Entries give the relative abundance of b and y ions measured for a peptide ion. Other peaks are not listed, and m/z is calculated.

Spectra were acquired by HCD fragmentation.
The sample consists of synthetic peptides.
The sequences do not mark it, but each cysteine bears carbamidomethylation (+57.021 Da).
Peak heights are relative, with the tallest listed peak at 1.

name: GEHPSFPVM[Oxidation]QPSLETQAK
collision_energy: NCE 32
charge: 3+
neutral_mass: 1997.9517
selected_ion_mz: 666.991
mz: [147.11, 187.07, 218.15, 324.13, 376.67, 421.18, 437.24, 447.26, 499.72, 508.22, 576.30, 655.28, 689.38, 776.41, 851.40, 873.47, 998.44, 1126.50]
height: [0.122, 0.068, 0.043, 0.198, 0.233, 0.080, 0.292, 0.156, 0.103, 0.044, 0.146, 0.454, 0.159, 0.229, 0.488, 1.000, 0.126, 0.060]
assignment: ["y(1)", "b(2)", "y(2)", "b(3)", "b(7)²⁺", "b(4)", "y(8)²⁺", "y(4)", "b(9)²⁺", "b(5)", "y(5)", "b(6)", "y(6)", "y(7)", "b(8)", "y(8)", "b(9)", "b(10)"]

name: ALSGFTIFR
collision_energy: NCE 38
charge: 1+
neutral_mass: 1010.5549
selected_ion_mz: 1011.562
mz: [175.12, 185.13, 272.16, 322.19, 329.18, 435.27, 476.25, 536.32, 577.30, 683.39, 690.38, 740.41, 827.44, 940.53]
height: [1.000, 0.314, 0.139, 0.281, 0.203, 0.162, 0.180, 0.135, 0.281, 0.075, 0.043, 0.110, 0.084, 0.028]
assignment: ["y(1)", "b(2)", "b(3)", "y(2)", "b(4)", "y(3)", "b(5)", "y(4)", "b(6)", "y(5)", "b(7)", "y(6)", "y(7)", "y(8)"]

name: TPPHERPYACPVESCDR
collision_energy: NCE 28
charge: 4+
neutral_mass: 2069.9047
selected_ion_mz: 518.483
mz: [175.12, 199.11, 269.11, 290.15, 403.85, 431.69, 436.20, 450.18, 525.26, 537.21, 605.28, 624.94, 653.80, 666.25, 703.34, 765.32, 767.86]
height: [0.061, 0.065, 0.018, 0.045, 0.029, 0.035, 0.018, 0.060, 0.091, 0.313, 1.000, 0.021, 0.055, 0.701, 0.099, 0.034, 0.030]
assignment: ["y(1)", "b(2)", "y(4)²⁺", "y(2)", "b(10)³⁺", "y(7)²⁺", "b(11)³⁺", "y(3)", "b(9)²⁺", "y(4)", "b(10)²⁺", "y(15)³⁺", "b(11)²⁺", "y(5)", "b(12)²⁺", "y(6)", "b(13)²⁺"]

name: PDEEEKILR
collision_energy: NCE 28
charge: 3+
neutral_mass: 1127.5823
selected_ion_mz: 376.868
mz: [175.12, 201.15, 213.09, 265.19, 288.20, 329.72, 342.13, 394.24, 401.29, 421.20, 458.76, 471.17, 516.27, 529.38, 600.21, 658.42, 787.47]
height: [0.199, 0.048, 0.151, 0.090, 0.434, 0.088, 0.148, 0.078, 0.636, 0.030, 0.187, 0.177, 1.000, 0.179, 0.074, 0.115, 0.113]
assignment: ["y(1)", "y(3)²⁺", "b(2)", "y(4)²⁺", "y(2)", "y(5)²⁺", "b(3)", "y(6)²⁺", "y(3)", "b(7)²⁺", "y(7)²⁺", "b(4)", "y(8)²⁺", "y(4)", "b(5)", "y(5)", "y(6)"]